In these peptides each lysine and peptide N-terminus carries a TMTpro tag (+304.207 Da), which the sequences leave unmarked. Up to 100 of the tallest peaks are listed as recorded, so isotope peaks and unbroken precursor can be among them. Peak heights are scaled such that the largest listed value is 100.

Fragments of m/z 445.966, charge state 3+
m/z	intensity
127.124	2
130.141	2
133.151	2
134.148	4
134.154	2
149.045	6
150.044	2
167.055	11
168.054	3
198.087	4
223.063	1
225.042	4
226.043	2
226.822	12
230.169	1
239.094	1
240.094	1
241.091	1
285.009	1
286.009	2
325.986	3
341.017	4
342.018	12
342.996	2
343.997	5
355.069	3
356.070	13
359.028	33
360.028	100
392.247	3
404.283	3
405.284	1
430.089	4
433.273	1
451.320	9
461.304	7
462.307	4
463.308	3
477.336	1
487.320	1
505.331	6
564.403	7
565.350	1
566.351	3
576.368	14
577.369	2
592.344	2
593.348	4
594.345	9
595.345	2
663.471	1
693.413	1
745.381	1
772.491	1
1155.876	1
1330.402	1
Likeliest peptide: SIAPVLK 85% / SLAPVLK 5%
The I/L forms fit the peaks equally well.
Molecular formula: C50[13C]14H112N10[15N]4O15 | Matched intensity: 18% | Bond coverage: 6 of 6 | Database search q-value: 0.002 | Residues whose order the peaks leave open: none
Peak labels under the best match: 127.12: reporter, 130.14: reporter, 133.15: reporter, 134.15: reporter, 134.15: reporter, 392.25: b1, 451.32: y1, 477.34: a2, 487.32: b2-H2O, 505.33: b2, 564.40: y2, 576.37: b3, 577.37: b3 M+1, 663.47: y3, 772.49: b5

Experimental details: Peptides were produced with trypsin as the protease. MS instrument: Orbitrap Fusion Lumos.